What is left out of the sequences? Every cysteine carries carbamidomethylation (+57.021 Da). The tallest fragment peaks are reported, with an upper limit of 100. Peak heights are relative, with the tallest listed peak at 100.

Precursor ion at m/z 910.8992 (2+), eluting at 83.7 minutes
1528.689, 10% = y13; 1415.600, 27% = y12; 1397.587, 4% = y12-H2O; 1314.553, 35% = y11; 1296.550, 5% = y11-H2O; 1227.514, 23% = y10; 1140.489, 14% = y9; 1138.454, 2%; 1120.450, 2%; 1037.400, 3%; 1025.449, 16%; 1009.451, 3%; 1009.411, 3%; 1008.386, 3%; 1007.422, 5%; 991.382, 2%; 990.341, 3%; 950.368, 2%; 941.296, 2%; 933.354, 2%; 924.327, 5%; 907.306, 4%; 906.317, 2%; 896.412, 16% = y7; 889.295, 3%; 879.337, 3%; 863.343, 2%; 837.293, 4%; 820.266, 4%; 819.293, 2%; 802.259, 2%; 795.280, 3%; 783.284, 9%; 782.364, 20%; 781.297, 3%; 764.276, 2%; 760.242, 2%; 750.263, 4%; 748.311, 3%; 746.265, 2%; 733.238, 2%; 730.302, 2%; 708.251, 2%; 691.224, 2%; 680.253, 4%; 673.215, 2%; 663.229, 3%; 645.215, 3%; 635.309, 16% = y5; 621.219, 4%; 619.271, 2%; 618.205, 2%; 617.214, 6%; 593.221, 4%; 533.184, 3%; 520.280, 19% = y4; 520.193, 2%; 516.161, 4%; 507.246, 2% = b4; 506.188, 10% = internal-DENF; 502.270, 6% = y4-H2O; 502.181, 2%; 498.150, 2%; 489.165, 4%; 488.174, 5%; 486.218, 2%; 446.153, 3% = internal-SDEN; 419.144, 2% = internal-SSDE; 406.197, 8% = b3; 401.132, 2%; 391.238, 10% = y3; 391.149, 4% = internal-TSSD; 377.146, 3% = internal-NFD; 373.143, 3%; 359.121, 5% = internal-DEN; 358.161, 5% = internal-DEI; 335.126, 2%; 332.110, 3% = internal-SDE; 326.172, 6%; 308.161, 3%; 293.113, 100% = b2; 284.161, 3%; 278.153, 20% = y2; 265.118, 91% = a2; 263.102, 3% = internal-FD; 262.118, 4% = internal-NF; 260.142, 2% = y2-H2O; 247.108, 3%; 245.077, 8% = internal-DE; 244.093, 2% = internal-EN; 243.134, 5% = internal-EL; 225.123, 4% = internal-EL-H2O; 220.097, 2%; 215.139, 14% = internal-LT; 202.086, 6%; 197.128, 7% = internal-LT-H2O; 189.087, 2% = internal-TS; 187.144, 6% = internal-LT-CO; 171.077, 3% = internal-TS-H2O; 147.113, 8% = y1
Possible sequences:
1. YELTSSDENFDEIMK (99%)
Mods: none; Intensity explained: 70%; Bond coverage: 11 of 14; Protein: Fatty acid-binding protein, muscle (g.19234, A0A1B6FBH7); Residues: 42-56; Observed mass: 1819.784 Da; Order taken from the database: Y1-E2, D7-E8, N9-F10

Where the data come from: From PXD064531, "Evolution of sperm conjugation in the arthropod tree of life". The sample: organism: Cuerna striata; material: spermatostyles (pooled from several males); extract: SDS-PAGE gel slice, in-gel tryptic digest; fraction: gel slice 4. The protease here was trypsin. The instrument in this experiment was Orbitrap Fusion Lumos.